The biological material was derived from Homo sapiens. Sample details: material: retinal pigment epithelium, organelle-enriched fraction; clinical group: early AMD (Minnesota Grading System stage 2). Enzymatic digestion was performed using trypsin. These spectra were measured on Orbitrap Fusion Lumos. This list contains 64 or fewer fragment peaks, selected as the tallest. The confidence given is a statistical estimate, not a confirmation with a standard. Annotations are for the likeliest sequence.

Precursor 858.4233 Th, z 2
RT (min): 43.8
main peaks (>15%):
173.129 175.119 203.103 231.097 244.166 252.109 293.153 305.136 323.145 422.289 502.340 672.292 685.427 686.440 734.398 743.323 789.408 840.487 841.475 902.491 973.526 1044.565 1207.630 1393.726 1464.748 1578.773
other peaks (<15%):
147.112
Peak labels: 147.112 -> y1+, 789.408 -> y7+, 902.491 -> y8+, 973.526 -> y9+, 1044.565 -> y10+, 1207.630 -> y11+, 1393.726 -> y12+, 1464.748 -> y13+, 1578.773 -> y14+, 252.109 -> b2+, 323.145 -> b3+, 672.292 -> b5+, 743.323 -> b6+, 305.136 -> b3-H2O+
Likeliest peptide: HNAWYAALATRPGC[Carbamidomethyl]K
How sure: confident
Alternative assignments: nothing close
Molecular formula: C76H114N24O20S | Mass error: -2.4 ppm | Matched intensity: 65% | Bond coverage: 9 of 14 | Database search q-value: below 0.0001 | Source protein: Probable D-lactate dehydrogenase, mitochondrial (LDHD, Q86WU2) | Location: 371-385